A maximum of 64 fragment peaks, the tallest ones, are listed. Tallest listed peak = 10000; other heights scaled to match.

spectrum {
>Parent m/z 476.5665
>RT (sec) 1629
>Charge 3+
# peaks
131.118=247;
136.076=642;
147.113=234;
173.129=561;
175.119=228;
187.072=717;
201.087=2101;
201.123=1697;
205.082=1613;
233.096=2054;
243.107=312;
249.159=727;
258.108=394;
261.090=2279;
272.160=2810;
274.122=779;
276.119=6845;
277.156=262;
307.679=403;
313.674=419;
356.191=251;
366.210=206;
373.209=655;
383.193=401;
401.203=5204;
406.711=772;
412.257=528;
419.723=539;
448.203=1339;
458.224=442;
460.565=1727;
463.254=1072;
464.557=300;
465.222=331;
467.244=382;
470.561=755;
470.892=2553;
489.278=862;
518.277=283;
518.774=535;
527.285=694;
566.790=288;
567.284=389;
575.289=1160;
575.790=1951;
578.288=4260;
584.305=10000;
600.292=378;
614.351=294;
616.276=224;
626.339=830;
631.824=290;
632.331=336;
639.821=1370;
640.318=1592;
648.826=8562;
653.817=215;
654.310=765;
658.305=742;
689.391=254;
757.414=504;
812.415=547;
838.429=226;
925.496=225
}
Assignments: y1 +R (175.119), y4 +NTV (489.278), y5 +H (626.339), y5 2+ (313.674), y6 +W (812.415), y6 2+ (406.711), y7 +L (925.496), y7 2+ (463.254), y8 2+ +Q (527.285), y9 2+ +N (584.305), y10 2+ +E (648.826), b2 +ME (261.090), b5 +NQL (616.276), y8-H2O 2+ (518.277), y8-NH3 2+ (518.774), y9-NH3 2+ (575.790), y10-H2O 2+ (639.821), y10-NH3 2+ (640.318), a2 (233.096), precursor-H2O 3+ (470.561), precursor-NH3 3+ (470.892), int(TV-CO) (173.129), int(TV) (201.123), int(NQ) (243.107), int(NQL) (356.191)
Best match: MENQLWHNTVR 0.99
PTMs: none
Monoisotopic mass: 1426.6776 Da
Error: +0.1 ppm
Cleavages seen: 8 of 10
Neutral mass: 1426.678 Da
Stretches of unproven order: N8-V10

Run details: Sample conditions: run type: standard. Note that fragmentation was by HCD. No biological sample was used; the peptides were synthesised.